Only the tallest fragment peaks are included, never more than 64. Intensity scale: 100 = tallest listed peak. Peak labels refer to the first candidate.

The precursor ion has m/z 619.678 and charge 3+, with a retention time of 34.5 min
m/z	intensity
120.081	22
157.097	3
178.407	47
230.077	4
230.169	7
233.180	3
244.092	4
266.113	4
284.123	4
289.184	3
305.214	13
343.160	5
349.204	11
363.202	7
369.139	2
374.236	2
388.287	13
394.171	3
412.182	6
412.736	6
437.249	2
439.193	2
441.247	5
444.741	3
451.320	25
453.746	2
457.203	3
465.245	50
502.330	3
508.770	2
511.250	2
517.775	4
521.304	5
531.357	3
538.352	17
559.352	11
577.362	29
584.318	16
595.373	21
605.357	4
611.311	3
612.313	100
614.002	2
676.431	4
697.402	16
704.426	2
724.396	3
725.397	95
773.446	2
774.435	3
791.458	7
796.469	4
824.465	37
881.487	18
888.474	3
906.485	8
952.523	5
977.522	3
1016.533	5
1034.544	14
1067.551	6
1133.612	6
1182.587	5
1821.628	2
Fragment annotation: none
Best hit: no reliable match
Observed mass: 1856.012 Da

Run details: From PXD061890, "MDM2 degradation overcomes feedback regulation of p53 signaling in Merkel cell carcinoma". The sample was sourced from Homo sapiens. Cells lysed in 8 M urea/EPPS, reduced (TCEP), alkylated (iodoacetamide), methanol-chloroform precipitated, trypsin digested, TMT labelled and fractionated; analysed on Orbitrap Fusion Lumos. Digest: trypsin. The fragmentation method was HCD, and the measurements were made on Orbitrap Fusion Lumos.